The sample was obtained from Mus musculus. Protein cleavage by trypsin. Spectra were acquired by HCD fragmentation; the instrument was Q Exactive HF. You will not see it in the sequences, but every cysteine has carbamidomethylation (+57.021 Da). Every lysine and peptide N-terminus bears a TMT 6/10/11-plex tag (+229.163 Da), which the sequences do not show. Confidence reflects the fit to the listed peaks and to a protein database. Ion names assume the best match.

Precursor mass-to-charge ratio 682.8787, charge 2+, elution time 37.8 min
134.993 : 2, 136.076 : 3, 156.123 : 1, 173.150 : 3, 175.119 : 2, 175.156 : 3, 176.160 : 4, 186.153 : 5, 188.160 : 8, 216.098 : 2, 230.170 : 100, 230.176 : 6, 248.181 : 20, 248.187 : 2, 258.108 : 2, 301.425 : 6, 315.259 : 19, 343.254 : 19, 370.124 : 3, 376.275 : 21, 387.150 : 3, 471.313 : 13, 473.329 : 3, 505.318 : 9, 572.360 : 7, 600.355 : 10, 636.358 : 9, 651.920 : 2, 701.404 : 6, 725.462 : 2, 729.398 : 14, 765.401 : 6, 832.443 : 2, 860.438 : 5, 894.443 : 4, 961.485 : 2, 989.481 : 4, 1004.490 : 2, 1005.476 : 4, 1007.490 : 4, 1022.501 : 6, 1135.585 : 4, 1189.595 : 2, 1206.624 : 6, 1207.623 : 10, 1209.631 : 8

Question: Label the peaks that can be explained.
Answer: tag ion at 230.170; y1 at 376.275; a1 at 315.259; b1 at 343.254; b4 at 729.398; b2 at 471.313; b3 at 600.355; y3 at 636.358; y2 at 505.318; a3 at 572.360; y6 at 1022.501; y4 at 765.401; a4 at 701.404; b5 at 860.438; y6-NH3 at 1005.476; b6 at 989.481; y5 at 894.443; int(QEE) at 387.150; y6-H2O at 1004.490; int(QE) at 258.108; a5 at 832.443; a6 at 961.485

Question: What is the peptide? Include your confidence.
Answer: IQEEMEK
Reliability: near certain, 99%

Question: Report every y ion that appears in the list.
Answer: y1, y2, y3, y4, y5 and y6.

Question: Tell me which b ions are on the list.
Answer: b1, b2, b3, b4, b5 and b6.